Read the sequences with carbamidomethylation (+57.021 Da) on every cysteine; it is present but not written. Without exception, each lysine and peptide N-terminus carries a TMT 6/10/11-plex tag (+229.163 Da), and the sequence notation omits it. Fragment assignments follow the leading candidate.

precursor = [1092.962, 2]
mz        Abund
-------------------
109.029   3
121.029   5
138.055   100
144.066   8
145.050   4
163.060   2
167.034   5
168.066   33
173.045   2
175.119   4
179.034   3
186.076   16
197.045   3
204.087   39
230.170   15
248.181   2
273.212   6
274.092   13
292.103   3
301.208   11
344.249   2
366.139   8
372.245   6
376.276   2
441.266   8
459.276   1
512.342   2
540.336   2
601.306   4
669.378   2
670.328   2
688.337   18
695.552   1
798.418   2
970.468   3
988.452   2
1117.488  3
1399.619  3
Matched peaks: y1 +R at 175.119, y6 at 601.306, y7 +S at 688.337, y10 +GQD at 988.452, y11 +E at 1117.488, b1 +A at 301.208, b2 +A at 372.245, y7-18 at 670.328, b3-98 at 441.266, b4-98 at 540.336, b5-98 at 669.378, b6-98 at 798.418, b8-98 at 970.468, b12-98 at 1399.619, a1 at 273.212, a2 at 344.249, cleaved tag at 230.170
Proposed sequence: AAS[Phospho]VEEGDEGQDSPGGQSR, very strong
Modified residues: phosphorylation on S3; Theoretical neutral mass: 2183.9171 Da; Cleavages seen: 7 of 18; Protein's organism: Homo sapiens; Precursor neutral mass: 2183.909 Da; Stretches of unproven order: S3-D8, G10-D12, P14-S18

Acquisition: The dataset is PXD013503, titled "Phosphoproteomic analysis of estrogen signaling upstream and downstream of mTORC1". Organism(s): Homo sapiens. Recorded for this sample: strain: MCF-7; material: cells; mixed conditions: estrogen; estrogen plus rapamycin. Which instrument? Q Exactive.